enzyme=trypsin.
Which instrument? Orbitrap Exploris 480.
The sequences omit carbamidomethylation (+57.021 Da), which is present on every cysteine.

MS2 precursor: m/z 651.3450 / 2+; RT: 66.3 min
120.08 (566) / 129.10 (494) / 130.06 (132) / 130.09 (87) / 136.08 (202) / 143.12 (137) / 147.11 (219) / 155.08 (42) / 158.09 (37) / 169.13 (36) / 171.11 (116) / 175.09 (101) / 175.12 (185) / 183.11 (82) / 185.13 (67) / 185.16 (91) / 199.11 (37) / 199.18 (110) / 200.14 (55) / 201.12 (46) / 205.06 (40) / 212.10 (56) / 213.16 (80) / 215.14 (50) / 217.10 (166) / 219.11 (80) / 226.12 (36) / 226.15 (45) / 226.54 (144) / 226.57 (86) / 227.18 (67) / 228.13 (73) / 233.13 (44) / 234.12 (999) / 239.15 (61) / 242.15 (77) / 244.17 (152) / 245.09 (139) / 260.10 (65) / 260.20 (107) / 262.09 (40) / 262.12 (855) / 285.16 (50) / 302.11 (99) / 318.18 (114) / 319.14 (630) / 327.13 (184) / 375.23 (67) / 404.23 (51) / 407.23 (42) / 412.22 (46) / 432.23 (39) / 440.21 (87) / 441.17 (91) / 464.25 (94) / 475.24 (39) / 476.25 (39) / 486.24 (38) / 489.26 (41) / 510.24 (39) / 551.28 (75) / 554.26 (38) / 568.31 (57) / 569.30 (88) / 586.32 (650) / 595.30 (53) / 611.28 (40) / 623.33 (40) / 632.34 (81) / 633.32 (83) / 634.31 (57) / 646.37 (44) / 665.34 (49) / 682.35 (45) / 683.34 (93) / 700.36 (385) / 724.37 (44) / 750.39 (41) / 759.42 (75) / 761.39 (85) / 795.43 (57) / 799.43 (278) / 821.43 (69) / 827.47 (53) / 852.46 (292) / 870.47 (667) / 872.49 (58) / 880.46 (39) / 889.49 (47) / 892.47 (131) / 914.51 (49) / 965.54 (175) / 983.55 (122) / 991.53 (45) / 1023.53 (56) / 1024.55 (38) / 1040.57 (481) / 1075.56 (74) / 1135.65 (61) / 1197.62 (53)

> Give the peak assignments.
imm F 120.08 | y1-H2O 129.10 | y1-NH3 130.09 | int GI-CO 143.12 | y1 147.11 | int GI 171.11 | int IA 185.13 | int NP 212.10 | a2 234.12 | int GIA 242.15 | b2-NH3 245.09 | y2 260.20 | b2 262.12 | int AVN 285.16 | b3-NH3 302.11 | int FGI 318.18 | b3 319.14 | int PND 327.13 | y3 375.23 | a4 404.23 | b4 432.23 | int PNDL 440.21 | b5-NH3 486.24 | y4 489.26 | y5-H2O 568.31 | y5-NH3 569.30 | y5 586.32 | y6-H2O 682.35 | y6-NH3 683.34 | y6 700.36 | y7 799.43 | y8-H2O 852.46 | y8 870.47 | y9-H2O 965.54 | y9 983.55 | y10 1040.57

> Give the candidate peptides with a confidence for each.
NFGIAVNPNDLK
Match probability: 0.99

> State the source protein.
Flagellar P-ring protein (flgI, H9UCC1), residues 72 to 83.

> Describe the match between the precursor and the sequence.
Expected m/z 651.3461; deviation -1.6 ppm.

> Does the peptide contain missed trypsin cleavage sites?
None present.

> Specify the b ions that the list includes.
b2, b3 and b4.